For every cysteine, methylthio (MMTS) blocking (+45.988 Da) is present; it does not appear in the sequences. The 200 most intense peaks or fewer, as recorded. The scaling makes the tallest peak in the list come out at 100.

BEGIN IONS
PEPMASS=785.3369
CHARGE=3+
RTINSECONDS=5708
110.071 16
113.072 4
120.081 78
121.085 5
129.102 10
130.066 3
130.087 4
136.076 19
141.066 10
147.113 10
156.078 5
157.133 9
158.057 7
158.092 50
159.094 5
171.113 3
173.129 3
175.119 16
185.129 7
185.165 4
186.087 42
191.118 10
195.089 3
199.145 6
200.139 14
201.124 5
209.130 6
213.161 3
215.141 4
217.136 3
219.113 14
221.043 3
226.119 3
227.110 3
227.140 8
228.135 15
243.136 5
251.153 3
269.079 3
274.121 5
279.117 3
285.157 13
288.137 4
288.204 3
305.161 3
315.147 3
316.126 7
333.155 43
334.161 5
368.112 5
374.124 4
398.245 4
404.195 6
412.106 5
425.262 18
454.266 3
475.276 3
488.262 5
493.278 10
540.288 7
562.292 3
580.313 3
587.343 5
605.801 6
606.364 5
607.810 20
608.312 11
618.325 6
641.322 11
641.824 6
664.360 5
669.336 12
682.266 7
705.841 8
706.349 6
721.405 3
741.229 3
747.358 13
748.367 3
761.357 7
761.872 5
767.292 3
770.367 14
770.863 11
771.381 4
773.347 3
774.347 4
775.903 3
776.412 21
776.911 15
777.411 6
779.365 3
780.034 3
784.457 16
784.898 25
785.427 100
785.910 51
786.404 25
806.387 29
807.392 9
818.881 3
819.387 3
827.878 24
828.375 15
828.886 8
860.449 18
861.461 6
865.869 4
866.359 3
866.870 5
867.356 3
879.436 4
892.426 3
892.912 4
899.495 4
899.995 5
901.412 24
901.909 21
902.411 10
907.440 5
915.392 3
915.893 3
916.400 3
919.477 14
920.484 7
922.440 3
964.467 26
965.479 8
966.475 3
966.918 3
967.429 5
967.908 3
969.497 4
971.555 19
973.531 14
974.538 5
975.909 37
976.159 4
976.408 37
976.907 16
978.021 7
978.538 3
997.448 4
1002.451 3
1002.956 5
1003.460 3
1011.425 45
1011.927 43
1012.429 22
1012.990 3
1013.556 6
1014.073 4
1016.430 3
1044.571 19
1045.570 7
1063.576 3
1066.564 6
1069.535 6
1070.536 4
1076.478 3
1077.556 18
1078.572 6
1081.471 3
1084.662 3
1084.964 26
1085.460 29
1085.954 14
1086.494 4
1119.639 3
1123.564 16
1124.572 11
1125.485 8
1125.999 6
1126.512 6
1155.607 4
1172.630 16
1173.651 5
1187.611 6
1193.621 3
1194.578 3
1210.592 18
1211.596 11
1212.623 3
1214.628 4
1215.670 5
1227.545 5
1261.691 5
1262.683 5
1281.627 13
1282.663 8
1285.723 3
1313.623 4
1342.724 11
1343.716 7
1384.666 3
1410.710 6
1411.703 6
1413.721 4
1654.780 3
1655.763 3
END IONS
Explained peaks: 175.119 (y1 +R), 288.204 (y2 +L), 425.262 (y3 +H), 540.288 (y4 +D), 669.336 (y5 +E), 806.387 (y6 +H), 919.477 (y7 +I), 1123.564 (y9 +GF), 562.292 (y9++), 1210.592 (y10 +S), 605.801 (y10++), 1281.627 (y11 +A), 641.322 (y11++), 705.841 (y12++ +E), 770.367 (y13++ +E), 827.878 (y14++ +D), 901.412 (y15++ +F), 975.909 (y16++ +C), 1011.425 (y17++ +A), 1084.964 (y18++ +F), 186.087 (b2 +NA), 333.155 (b3 +F), 404.195 (b4 +A), 761.357 (y13-H2O++), 315.147 (b3-H2O), 316.126 (b3-NH3), 158.092 (a2), 305.161 (a3), 191.118 (internal-AF-CO), 219.113 (internal-AF), 221.043 (internal-AC), 251.153 (internal-IH), 368.112 (internal-FAC), 110.071 (imm(H)), 120.081 (imm(F)), 121.085 (imm(F) isotope), 159.094 (a2 isotope), 334.161 (b3 isotope), 641.824 (y11++ isotope), 770.863 (y13++ isotope), 807.392 (y6 isotope), 828.375 (y14++ isotope), 901.909 (y15++ isotope), 902.411 (y15++ 2nd isotope), 920.484 (y7 isotope), 976.408 (y16++ isotope), 976.907 (y16++ 2nd isotope), 1011.927 (y17++ isotope), 1012.429 (y17++ 2nd isotope), 1085.460 (y18++ isotope), 1085.954 (y18++ 2nd isotope), 1124.572 (y9 isotope), 1211.596 (y10 isotope)
Best hit: NAFACFDEEASGFIHEDHLR - very high
Modifications: only the fixed ones
Calculated mass: 2352.9892 Da
Source protein: Myosin regulatory light polypeptide 9 (Myl9, Q64122)
Position in protein: 105-124
Observed mass: 2352.989 Da
Residues the ladder does not order: N1-A2, G12-F13

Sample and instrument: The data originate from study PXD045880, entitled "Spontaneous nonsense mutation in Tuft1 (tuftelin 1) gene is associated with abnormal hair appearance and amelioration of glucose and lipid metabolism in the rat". Taxonomy: Rattus norvegicus. Enzyme: trypsin. MS2 spectra: HCD, acquired on Orbitrap Exploris 480.